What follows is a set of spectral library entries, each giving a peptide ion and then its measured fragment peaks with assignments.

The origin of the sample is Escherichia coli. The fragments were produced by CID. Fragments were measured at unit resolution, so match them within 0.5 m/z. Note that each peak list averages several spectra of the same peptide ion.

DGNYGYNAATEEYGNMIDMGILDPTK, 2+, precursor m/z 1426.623
460.30: 22 y4
573.30: 24 y5
653.10: 19 b6-NH3
743.30: 48 y7
744.40: 16 y7 isotope
838.30: 25 b8-NH3
856.30: 16 y8-H2O
874.40: 68 y8
875.30: 20 y8 isotope
891.60: 19
909.20: 25 b9-NH3
989.40: 97 y9
990.40: 41 y9 isotope
991.50: 20
1010.10: 22
1102.40: 33 y10
1103.60: 21 y10 isotope
1104.50: 16
1121.60: 21
1122.40: 16
1138.40: 17 b11-H2O
1139.50: 26
1201.90: 17 y22 2+
1202.70: 17
1233.50: 30 y11
1234.50: 19 y11 isotope
1268.40: 19 b12-NH3
1283.80: 26 y23 2+
1284.60: 28
1285.40: 18 b12
1332.60: 19
1347.50: 16 y12
1348.80: 19
1369.70: 23
1400.60: 16
1401.40: 16
1404.60: 100 y13
1405.60: 76 y13 isotope
1406.70: 27
1567.70: 85 y14
1568.70: 68 y14 isotope
1569.80: 31
1696.60: 70 y15
1697.70: 46 y15 isotope
1698.70: 24
1733.50: 24 b16-NH3
1750.50: 21 b16
1825.80: 35 y16
1826.80: 36 y16 isotope
1827.90: 24
1829.00: 25
1846.80: 22
1847.90: 22
1863.80: 25 b17
1864.40: 28
1926.80: 71 y17
1927.90: 87 y17 isotope
1928.90: 47
1978.80: 24 b18
1979.90: 35
1980.90: 21
1998.10: 59
1999.10: 49
1999.90: 19
Estimated confidence: secure, 99%